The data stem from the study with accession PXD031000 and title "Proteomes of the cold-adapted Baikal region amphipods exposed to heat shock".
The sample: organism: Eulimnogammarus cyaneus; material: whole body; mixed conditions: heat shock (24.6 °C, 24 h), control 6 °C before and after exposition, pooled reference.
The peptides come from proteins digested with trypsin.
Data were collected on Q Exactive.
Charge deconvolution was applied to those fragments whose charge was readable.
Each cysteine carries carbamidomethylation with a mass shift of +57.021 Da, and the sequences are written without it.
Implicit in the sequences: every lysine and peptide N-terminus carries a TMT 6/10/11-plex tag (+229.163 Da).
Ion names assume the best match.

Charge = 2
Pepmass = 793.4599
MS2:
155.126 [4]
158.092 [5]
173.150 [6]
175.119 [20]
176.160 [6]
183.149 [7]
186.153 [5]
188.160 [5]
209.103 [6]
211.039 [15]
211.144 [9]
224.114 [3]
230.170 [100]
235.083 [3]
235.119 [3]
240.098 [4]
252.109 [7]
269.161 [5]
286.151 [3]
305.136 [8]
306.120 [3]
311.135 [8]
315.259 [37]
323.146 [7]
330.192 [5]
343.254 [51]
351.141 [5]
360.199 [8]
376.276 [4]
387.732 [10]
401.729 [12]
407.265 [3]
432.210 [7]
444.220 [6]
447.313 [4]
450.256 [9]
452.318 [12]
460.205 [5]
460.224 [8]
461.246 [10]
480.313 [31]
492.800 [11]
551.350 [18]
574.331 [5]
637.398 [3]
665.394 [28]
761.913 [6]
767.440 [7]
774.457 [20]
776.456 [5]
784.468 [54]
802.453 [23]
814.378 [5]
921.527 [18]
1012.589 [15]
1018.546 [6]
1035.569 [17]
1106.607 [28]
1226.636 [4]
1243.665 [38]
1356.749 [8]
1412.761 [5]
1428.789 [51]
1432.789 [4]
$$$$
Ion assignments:
m/z 158.092: y1-NH3+
m/z 175.119: y1+
m/z 183.149: int PL-CO
m/z 209.103: int HA
m/z 211.144: int PL
m/z 224.114: int NH-CO
m/z 230.170: intact tag
m/z 235.119: int HP
m/z 252.109: int NH
m/z 286.151: y2-NH3+
m/z 315.259: a1+
m/z 323.146: int HAN
m/z 343.254: b1+
m/z 360.199: y3+
m/z 444.220: y4-NH3+
m/z 450.256: b6++
m/z 452.318: a2+
m/z 460.205: int HANH
m/z 461.246: y4+
m/z 480.313: b2+
m/z 551.350: b3+
m/z 574.331: y5+
m/z 637.398: a4+
m/z 665.394: b4+
m/z 767.440: y7-NH3+
m/z 774.457: a5+
m/z 784.468: y7+
m/z 802.453: b5+
m/z 921.527: y8+
m/z 1012.589: b7+
m/z 1018.546: y9-NH3+
m/z 1035.569: y9+
m/z 1106.607: y10+
m/z 1226.636: y11-NH3+
m/z 1243.665: y11+
Likeliest peptide: LHANHPLLTGQR [0.99]
Chemical formula: C67[13C]4H117N22[15N]O18; Error: +0.1 ppm; Bonds covered: 10 of 11; Residues the ladder does not order: G10-Q11